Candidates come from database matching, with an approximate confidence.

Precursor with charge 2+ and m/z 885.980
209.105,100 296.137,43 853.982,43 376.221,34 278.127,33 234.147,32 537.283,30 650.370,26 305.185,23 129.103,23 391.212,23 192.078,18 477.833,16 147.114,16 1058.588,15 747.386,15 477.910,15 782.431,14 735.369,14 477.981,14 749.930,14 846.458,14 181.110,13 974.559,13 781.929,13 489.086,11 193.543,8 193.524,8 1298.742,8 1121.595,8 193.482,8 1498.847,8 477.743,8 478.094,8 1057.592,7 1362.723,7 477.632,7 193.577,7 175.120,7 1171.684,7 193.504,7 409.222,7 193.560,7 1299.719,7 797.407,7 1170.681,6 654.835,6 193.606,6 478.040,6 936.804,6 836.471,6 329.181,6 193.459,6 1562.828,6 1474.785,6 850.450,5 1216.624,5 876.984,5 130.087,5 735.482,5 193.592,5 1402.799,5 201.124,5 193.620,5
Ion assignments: y1-H2O (129.103); y1-NH3 (130.087); y1 (147.114); a2 (181.110); internal-SI (201.124); b2 (209.105); y2 (234.147); b3-H2O (278.127); b3 (296.137); y3 (305.185); internal-SIQ (329.181); y4 (376.221); b4-H2O (391.212); b4 (409.222); b5 (537.283); b6 (650.370); y7 (747.386); y14-CH4SO²⁺ (749.930); y14²⁺ (781.929); y14²⁺+i (782.431); b7 (797.407); y8 (846.458); y15²⁺ (850.450); precursor-CH4SO²⁺ (853.982); precursor-H2O²⁺ (876.984); y9 (974.559); y10-CH4SO (1057.592); y10 (1121.595); y11-CH4SO (1170.681); y11-CH4SO+i (1171.684); y12-CH4SO (1298.742); y12 (1362.723); y14 (1562.828)
Sequences that fit:
  AHSIQIM[+15.9949]KVEEIAASK | 0.99
Chemical formula: C76H131N21O25S | Calculated monoisotopic mass: 1769.9346 Da | Intensity explained: 70% | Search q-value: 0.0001 | Source protein: Large ribosomal subunit protein eL20 (RPL18A, Q02543) | Residues: 121-136 | Neutral mass: 1769.945 Da | Order taken from the database: E10-I12

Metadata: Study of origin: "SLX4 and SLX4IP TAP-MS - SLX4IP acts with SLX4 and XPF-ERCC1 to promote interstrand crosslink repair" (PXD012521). The origin of the sample is Homo sapiens. The sample: strain: HEK293T; material: cells; genotype: stable expression of C-terminal SFB-tagged SLX4IP; treatment: untreated; extract: tandem affinity purification (streptavidin and S-protein beads). Proteolysis was carried out with trypsin. Instrument used: Q Exactive. Fragmentation used: HCD.